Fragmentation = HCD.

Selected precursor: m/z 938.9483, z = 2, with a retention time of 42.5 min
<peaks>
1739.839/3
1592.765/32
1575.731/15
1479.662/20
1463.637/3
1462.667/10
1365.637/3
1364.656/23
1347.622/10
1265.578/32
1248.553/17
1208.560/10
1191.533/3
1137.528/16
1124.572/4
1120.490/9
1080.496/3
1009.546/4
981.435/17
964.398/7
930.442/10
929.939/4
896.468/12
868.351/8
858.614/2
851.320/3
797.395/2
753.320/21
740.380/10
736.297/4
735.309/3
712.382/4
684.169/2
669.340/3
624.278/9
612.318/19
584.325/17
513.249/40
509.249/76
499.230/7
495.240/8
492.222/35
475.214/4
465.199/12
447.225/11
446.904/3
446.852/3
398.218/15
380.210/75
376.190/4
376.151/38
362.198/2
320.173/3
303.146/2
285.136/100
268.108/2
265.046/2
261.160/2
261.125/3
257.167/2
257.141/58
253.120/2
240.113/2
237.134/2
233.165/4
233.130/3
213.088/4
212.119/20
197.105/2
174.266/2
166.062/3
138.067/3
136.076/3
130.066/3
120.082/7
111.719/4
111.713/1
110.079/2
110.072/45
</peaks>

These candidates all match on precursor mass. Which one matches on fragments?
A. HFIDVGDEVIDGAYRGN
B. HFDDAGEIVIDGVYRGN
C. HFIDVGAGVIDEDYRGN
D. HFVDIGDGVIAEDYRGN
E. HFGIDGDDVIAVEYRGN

HFIDVGAGVIDEDYRGN, choice C. Tally of matched b and y ions: 12 for A, 5 for B, 23 for C, 12 for D and 4 for E.

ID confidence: almost certain
Interpreted peaks: 110.072 -> H immonium, 120.082 -> F immonium, 136.076 -> Y immonium, 233.165 -> internal FI-CO, 257.141 -> a2, 261.160 -> internal FI, 285.136 -> b2, 320.173 -> internal YR, 376.190 -> internal FID, 380.210 -> b3-H2O, 398.218 -> b3, 492.222 -> y4-NH3, 495.240 -> b4-H2O, 509.249 -> y4, 513.249 -> b4, 584.325 -> a5, 612.318 -> b5, 624.278 -> y5, 669.340 -> b6, 712.382 -> a7, 735.309 -> y6-H2O, 736.297 -> y6-NH3, 740.380 -> b7, 753.320 -> y6, 797.395 -> b8, 851.320 -> y7-NH3, 868.351 -> y7, 896.468 -> b9, 929.939 -> prec-H2O^2, 930.442 -> prec-NH3^2, 964.398 -> y8-NH3, 981.435 -> y8, 1009.546 -> b10, 1080.496 -> y9, 1120.490 -> y10-NH3, 1124.572 -> b11, 1137.528 -> y10, 1191.533 -> y11-NH3, 1208.560 -> y11, 1248.553 -> y12-NH3, 1265.578 -> y12, 1347.622 -> y13-NH3, 1364.656 -> y13, 1462.667 -> y14-NH3, 1479.662 -> y14, 1575.731 -> y15-NH3, 1592.765 -> y15, 1739.839 -> y16